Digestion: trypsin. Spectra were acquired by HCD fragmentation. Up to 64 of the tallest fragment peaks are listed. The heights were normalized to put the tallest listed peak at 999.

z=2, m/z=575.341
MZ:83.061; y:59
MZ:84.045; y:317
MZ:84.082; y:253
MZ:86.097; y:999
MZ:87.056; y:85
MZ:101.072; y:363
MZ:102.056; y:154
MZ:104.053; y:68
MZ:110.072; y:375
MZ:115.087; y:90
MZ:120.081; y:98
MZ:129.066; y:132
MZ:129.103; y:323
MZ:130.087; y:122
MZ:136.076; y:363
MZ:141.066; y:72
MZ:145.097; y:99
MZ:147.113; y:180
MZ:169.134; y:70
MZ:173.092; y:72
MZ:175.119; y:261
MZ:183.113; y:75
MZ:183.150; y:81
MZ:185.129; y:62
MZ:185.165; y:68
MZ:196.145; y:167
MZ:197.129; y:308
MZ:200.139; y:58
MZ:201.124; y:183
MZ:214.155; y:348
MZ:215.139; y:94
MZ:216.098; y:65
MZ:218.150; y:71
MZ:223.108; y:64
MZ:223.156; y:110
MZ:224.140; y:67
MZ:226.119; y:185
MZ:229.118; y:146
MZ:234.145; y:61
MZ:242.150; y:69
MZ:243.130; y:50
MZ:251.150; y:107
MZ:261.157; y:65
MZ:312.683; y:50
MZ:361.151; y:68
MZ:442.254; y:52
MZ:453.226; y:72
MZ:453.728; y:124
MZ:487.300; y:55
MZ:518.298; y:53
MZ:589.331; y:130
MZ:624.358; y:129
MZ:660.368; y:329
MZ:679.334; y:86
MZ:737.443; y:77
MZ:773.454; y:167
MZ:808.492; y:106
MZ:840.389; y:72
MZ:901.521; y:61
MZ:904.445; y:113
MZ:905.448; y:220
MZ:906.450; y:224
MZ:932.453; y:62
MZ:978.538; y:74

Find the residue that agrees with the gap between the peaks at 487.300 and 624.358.
Taking the difference yields 137.058, in agreement with histidine (H), residue mass 137.059.

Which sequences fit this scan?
{"EVIALHQLAR": "99%"}

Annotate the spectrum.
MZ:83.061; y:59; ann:n/a
MZ:84.045; y:317; ann:immonium E-H2O
MZ:84.082; y:253; ann:n/a
MZ:86.097; y:999; ann:immonium L/I
MZ:87.056; y:85; ann:n/a
MZ:101.072; y:363; ann:immonium Q
MZ:102.056; y:154; ann:a1
MZ:104.053; y:68; ann:n/a
MZ:110.072; y:375; ann:immonium H
MZ:115.087; y:90; ann:n/a
MZ:120.081; y:98; ann:n/a
MZ:129.066; y:132; ann:n/a
MZ:129.103; y:323; ann:n/a
MZ:130.087; y:122; ann:n/a
MZ:136.076; y:363; ann:n/a
MZ:141.066; y:72; ann:n/a
MZ:145.097; y:99; ann:n/a
MZ:147.113; y:180; ann:n/a
MZ:169.134; y:70; ann:n/a
MZ:173.092; y:72; ann:n/a
MZ:175.119; y:261; ann:y1
MZ:183.113; y:75; ann:n/a
MZ:183.150; y:81; ann:n/a
MZ:185.129; y:62; ann:n/a
MZ:185.165; y:68; ann:n/a
MZ:196.145; y:167; ann:n/a
MZ:197.129; y:308; ann:n/a
MZ:200.139; y:58; ann:n/a
MZ:201.124; y:183; ann:a2
MZ:214.155; y:348; ann:n/a
MZ:215.139; y:94; ann:n/a
MZ:216.098; y:65; ann:n/a
MZ:218.150; y:71; ann:n/a
MZ:223.108; y:64; ann:n/a
MZ:223.156; y:110; ann:n/a
MZ:224.140; y:67; ann:n/a
MZ:226.119; y:185; ann:n/a
MZ:229.118; y:146; ann:b2
MZ:234.145; y:61; ann:n/a
MZ:242.150; y:69; ann:n/a
MZ:243.130; y:50; ann:n/a
MZ:251.150; y:107; ann:n/a
MZ:261.157; y:65; ann:n/a
MZ:312.683; y:50; ann:y5^2
MZ:361.151; y:68; ann:n/a
MZ:442.254; y:52; ann:n/a
MZ:453.226; y:72; ann:n/a
MZ:453.728; y:124; ann:n/a
MZ:487.300; y:55; ann:y4
MZ:518.298; y:53; ann:n/a
MZ:589.331; y:130; ann:n/a
MZ:624.358; y:129; ann:y5
MZ:660.368; y:329; ann:n/a
MZ:679.334; y:86; ann:n/a
MZ:737.443; y:77; ann:y6
MZ:773.454; y:167; ann:n/a
MZ:808.492; y:106; ann:n/a
MZ:840.389; y:72; ann:n/a
MZ:901.521; y:61; ann:n/a
MZ:904.445; y:113; ann:n/a
MZ:905.448; y:220; ann:n/a
MZ:906.450; y:224; ann:n/a
MZ:932.453; y:62; ann:n/a
MZ:978.538; y:74; ann:n/a
Likely co-fragmented peptide: YSQIAAEITR, 2+, precursor 576.31. Ions: 518.30 y4, 589.33 y5, 660.37 y6, 773.45 y7